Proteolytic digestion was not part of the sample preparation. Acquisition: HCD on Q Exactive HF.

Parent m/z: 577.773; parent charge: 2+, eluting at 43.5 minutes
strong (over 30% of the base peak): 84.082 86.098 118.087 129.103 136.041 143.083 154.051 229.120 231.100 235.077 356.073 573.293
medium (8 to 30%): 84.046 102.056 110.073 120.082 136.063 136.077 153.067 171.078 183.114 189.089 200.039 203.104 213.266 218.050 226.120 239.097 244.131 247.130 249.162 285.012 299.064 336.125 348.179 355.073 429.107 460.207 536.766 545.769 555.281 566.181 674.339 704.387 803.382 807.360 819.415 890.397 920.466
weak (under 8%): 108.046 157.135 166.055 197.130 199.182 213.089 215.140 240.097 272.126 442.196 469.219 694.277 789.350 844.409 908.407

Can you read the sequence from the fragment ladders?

The neutral mass is 1153.531 Da for the 2+ precursor at m/z 577.773.

The y series is read from the C-terminus and starts from water plus a proton (19.018):
y1 118.087: +99.069 = V
y2 247.130: +129.043 = E
y3 348.179: +101.049 = T
y? 704.387: +356.208 = a gap, left open
y? 819.415: +115.028 = D
y? 920.466: +101.051 = T
What remains between the final y ion and the whole peptide (MH+)? 234.07 = a gap, perhaps M(+15.99) + S

b series, read from the N-terminus, beginning at a proton (1.007):
b2 235.077: +234.070 = a gap, perhaps M(+15.99) + S
b3 336.125: +101.048 = T
b5 566.181: +230.056 = maybe D + D
b6 694.277: +128.096 = K
b7 807.360: +113.083 = L/I
b8 908.407: +101.047 = T
The gap from the last b ion to the whole peptide (MH+, less water) is 228.12, which corresponds to a gap, perhaps D + L/I, or E + V

Given the precursor mass, the b ion at 566.181 and the y ion at 704.387 break bonds that are 115.02 apart: D

What the steps support is <gap 234.070>TDDKLTEV; they leave the rest open. Each L may be isoleucine.

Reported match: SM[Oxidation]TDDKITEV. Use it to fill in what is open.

234.070 Da is SM[Oxidation], whose residues add up to 234.067.
Its calculated mass is 1153.517 Da, and the precursor gives 1153.531.

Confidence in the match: confident
Peak labels: imm(E-18) = 84.046; imm(K-17) = 84.082; imm(L/I) = 86.098; imm(E) = 102.056; y1 = 118.087; b2-64 = 171.078; y2-18 = 229.120; b2 = 235.077; y2 = 247.130; b3-64 = 272.126; b3 = 336.125; y3 = 348.179; TDDK internal = 460.207; precursor-64^2 = 545.769; b5 = 566.181; b6 = 694.277; y6 = 704.387; b7-18 = 789.350; b7 = 807.360; y7 = 819.415; b8-64 = 844.409; b8-18 = 890.397; b8 = 908.407; y8 = 920.466